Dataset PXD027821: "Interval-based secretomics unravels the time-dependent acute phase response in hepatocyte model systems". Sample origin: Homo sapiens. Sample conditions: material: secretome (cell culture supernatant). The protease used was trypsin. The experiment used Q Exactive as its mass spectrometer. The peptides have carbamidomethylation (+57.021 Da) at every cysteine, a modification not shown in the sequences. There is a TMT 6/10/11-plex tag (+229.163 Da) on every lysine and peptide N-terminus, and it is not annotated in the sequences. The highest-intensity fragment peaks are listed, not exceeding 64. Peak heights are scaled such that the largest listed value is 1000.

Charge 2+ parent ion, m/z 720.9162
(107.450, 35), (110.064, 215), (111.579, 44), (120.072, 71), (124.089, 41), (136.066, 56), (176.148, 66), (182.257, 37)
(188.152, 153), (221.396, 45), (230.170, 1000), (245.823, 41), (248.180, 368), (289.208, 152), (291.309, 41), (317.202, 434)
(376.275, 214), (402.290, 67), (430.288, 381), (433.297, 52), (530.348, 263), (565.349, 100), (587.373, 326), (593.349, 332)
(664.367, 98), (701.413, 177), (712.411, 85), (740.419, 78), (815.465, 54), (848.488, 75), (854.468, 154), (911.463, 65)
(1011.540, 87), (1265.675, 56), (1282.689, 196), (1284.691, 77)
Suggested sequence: SLYFNGPGK, secure, 99%
PTMs: only the fixed ones
Elemental formula: C62[13C]8H107N13[15N]2O17
Calculated monoisotopic mass: 1439.8178 Da
Precursor mass error: +0.0 ppm
Share of listed intensity explained: 69%
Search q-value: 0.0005
Fragment assignments: cleaved tag at 230.170, b1 at 317.202, b2 at 430.288, b3 at 593.349, y4 at 587.373, y3 at 530.348, y1 at 376.275, y5 at 701.413, b5 at 854.468, a1 at 289.208, a3 at 565.349, y7 at 1011.540, precursor-NH3²⁺ at 712.411, b4 at 740.419, y6 at 848.488, a2 at 402.290, y2 at 433.297